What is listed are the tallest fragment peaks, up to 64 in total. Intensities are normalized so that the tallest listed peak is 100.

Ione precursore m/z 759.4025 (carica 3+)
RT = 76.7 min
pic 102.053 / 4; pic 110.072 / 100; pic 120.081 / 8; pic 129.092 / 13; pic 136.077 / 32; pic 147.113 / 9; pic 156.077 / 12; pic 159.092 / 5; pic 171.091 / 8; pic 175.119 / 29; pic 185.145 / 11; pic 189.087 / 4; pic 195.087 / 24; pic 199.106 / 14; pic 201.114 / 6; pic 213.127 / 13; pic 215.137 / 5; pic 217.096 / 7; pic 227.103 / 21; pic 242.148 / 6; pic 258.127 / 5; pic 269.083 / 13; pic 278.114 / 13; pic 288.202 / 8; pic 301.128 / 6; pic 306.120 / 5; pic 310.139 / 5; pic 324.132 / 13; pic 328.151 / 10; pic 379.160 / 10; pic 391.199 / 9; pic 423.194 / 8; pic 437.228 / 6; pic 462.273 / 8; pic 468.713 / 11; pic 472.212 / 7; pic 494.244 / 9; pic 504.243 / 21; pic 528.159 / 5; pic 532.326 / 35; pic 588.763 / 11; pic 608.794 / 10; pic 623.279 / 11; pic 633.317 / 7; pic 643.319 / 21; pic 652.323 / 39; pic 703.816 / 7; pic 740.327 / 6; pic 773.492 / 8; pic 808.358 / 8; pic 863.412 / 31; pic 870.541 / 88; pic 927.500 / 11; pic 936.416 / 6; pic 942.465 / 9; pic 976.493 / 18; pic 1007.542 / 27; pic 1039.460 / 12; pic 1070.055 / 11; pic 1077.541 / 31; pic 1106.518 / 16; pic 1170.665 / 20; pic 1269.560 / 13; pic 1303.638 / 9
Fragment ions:
* 175.119 = y1+
* 288.202 = y2+
* 773.492 = y7+
* 870.541 = y8+
* 1170.665 = y10+
* 927.500 = y17++
* 1070.055 = y20++
* 195.087 = b2+
* 324.132 = b3+
* 423.194 = b4+
* 494.244 = b5+
* 623.279 = b6+
* 808.358 = b8+
* 936.416 = b9+
* 468.713 = b9++
* 1106.518 = b11+
* 703.816 = b13++
* 306.120 = b3-H2O+
* 215.137 = internal TI
* 301.128 = internal YH
* 110.072 = imm H
* 136.077 = imm Y
Proposed peptide: HGEVAEGQQAVYHPGTIITIR
Confidence: 90%
Modified residues: none
Molecular formula: C100H158N30O31
Calculated mass: 2275.1709 Da
Precursor error: +6.5 ppm
Intensity explained: 45%
Bonds covered: 13 of 20
Another precursor seems to contribute: TDPETLTEEEISR (2+, m/z 760.36): y5+ 633.317, y7+ 863.412, y8+ 976.493, y9+ 1077.541, y11+ 1303.638

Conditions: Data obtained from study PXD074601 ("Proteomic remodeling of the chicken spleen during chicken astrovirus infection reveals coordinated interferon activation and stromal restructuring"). The sample comes from Gallus gallus. Recorded for this sample: strain: specific-pathogen-free White Leghorn; material: spleen; time: 4 days post-infection. Proteins were cut into peptides with trypsin. Data were collected on Q Exactive.